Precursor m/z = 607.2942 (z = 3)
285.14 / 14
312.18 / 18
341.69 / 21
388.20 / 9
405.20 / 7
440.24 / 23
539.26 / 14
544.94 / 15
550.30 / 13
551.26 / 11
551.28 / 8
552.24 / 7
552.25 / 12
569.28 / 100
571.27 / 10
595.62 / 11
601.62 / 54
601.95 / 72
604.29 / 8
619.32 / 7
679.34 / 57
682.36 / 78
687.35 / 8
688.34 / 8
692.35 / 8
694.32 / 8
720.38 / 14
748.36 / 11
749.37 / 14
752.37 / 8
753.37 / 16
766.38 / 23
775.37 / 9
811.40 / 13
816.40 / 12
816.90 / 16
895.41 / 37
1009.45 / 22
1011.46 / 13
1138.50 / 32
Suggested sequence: [Carbamidomethyl]-IHELESENELEQHR (toss-up, 60%); IH[Carbamidomethyl]ELESENELEQHR (long shot, 15%); something unlisted (long shot, 25%)
Fragment matches, assuming the first:
ion	m/z
y4++	285.14
y2+	312.18
y5++	341.69
y3+	440.24
b4+	550.30
y4-H2O+	551.26
y4-NH3+	552.25
y4+	569.28
y9++	571.27
precursor-NH3+++	601.62
precursor-NH3+++ isotope	601.95
b5+	679.34
y5+	682.36
b6-H2O+	748.36
b6+	766.38
y6+	811.40
b7+	895.41
b8+	1009.45
b9+	1138.50

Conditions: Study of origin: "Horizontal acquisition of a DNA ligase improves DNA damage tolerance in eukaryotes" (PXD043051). The sample analysed here came from Adineta vaga. Experimental condition: material: whole animal soluble protein extract. Protease: trypsin. Acquisition was done on timsTOF Pro.